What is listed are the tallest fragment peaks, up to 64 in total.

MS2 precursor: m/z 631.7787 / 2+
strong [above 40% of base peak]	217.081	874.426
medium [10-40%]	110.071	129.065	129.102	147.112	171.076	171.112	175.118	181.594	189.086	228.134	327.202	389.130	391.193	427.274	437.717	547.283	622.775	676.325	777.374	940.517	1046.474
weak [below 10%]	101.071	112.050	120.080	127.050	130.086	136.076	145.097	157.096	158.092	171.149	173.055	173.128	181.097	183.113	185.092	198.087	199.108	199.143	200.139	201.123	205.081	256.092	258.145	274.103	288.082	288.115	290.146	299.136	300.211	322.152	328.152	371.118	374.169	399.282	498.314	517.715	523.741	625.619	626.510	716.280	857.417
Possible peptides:
* TDGDPTEGVTDR (99%)
Mods: none | Chemical formula: C49H79N15O24 | Calculated monoisotopic mass: 1261.5422 Da | Cleavages seen: 9 of 11 | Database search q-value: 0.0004 | Organism: Homo sapiens | Neutral mass: 1261.543 Da | Stretches of unproven order: T1-D2, G8-V9
Annotation: 874.43 [y8]; 217.08 [b2]; 547.28 [y5]; 175.12 [y1]; 389.13 [b4]; 437.72 [y8^2+]; 777.37 [y7]; 129.10 [int GV-28]; 189.09 [a2]; 1046.47 [y10]; 676.33 [y6]; 622.78 [prec-18^2+]; 391.19 [y3]; 171.11 [int PT-28]; 274.10 [b3]; 199.11 [int PT]; 288.08 [int DGD]; 523.74 [y10^2+]; 256.09 [b3-18]; 181.10 [int PT-18]; 173.06 [int DG]; 158.09 [y1-17]; 328.15 [int PTE]; 173.13 [int VT-28]; 290.15 [y2]; 157.10 [int GV]; 374.17 [y3-17]; 183.11 [int VT-18]; 201.12 [int VT]; 258.15 [int GVT]; 371.12 [b4-18]; 716.28 [b7]

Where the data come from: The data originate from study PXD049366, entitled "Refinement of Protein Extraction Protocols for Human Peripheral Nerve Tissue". The analysed material came from Homo sapiens. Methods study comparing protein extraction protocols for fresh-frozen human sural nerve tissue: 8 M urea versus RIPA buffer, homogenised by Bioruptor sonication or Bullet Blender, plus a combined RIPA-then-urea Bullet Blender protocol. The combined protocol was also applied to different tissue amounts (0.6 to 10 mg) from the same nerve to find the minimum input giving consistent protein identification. Proteins were proteolysed with trypsin. For these measurements the instrument was Orbitrap Eclipse and fragmentation was done by HCD.